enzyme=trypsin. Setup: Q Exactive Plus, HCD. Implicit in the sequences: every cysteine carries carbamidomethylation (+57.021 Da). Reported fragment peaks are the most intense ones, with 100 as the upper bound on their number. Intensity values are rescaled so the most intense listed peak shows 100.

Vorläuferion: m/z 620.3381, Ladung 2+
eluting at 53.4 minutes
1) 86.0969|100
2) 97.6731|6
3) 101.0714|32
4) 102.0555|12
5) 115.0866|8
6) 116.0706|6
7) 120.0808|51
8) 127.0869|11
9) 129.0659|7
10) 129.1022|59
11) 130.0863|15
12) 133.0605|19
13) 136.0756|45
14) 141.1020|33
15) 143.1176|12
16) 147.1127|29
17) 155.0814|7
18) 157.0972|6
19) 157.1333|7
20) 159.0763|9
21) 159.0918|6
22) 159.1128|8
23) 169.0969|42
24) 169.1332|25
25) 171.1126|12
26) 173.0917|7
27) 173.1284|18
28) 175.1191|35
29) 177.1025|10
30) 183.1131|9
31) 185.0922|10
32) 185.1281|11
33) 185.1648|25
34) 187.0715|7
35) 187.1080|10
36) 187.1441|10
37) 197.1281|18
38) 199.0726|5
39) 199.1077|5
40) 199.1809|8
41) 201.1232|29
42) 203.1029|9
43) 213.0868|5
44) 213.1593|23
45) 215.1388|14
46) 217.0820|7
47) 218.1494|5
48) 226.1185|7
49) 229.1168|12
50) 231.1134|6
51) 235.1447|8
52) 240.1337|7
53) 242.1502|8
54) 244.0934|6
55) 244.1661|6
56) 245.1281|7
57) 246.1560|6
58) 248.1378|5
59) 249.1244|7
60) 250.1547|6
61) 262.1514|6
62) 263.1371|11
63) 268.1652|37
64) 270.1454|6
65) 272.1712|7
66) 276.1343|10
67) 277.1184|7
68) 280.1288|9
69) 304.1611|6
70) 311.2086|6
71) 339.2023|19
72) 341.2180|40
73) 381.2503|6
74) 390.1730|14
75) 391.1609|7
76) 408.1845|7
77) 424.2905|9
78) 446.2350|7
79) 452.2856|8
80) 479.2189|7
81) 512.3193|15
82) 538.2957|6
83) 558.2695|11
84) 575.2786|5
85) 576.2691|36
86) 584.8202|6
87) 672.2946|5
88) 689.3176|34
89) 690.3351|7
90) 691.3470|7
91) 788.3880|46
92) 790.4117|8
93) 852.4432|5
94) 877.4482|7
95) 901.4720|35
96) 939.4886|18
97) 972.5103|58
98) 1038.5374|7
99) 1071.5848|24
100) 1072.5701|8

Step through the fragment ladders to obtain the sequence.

Precursor neutral mass is 1238.662 Da (m/z 620.3381, charge state 2+).

Start at 19.018 (water plus a proton) and follow the y series from the C-terminus:
y1 175.1191: +156.1013 = R
y2 246.1560: +71.0369 = A
y4 446.2350: +200.0790 = possibly A + E (order not shown)
y5 575.2786: +129.0436 = E
y6 689.3176: +114.0390 = N
y7 788.3880: +99.0704 = V
y8 901.4720: +113.0840 = L/I
y9 972.5103: +71.0383 = A
y10 1071.5848: +99.0745 = V
From the final y ion to the full peptide (MH+): 168.08 = possibly A + P (order not shown)

Series: b; read from: N-terminus; start: a proton (1.007):
b2 169.0969: +168.0896 = possibly A + P (order not shown)
b3 268.1652: +99.0683 = V
b4 339.2023: +71.0371 = A
b5 452.2856: +113.0833 = L/I

Result: <gap 168.0896>VALVNE<gap 200.0790>AR, incomplete where a mass is shown. I and L are not distinguished.

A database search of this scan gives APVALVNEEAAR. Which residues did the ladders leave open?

- AP: calculated 168.090, observed 168.0896
- EA: calculated 200.080, observed 200.0790
Whole peptide: calculated 1238.662 Da, measured 1238.662.

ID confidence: 99%
Ions assigned: y_1 175.1191; y_2 246.1560; y_4 446.2350; y_5 575.2786; y_6 689.3176; y_7 788.3880; y_8 901.4720; y_9 972.5103; y_10 1071.5848; y_11++ 584.8202; b_2 169.0969; b_3 268.1652; b_4 339.2023; b_5 452.2856; y_6-NH3 672.2946; b_3-H2O 250.1547; a_2 141.1020; a_4 311.2086; a_5 424.2905; internal PVAL 381.2503; immonium L/I 86.0969; immonium E 102.0555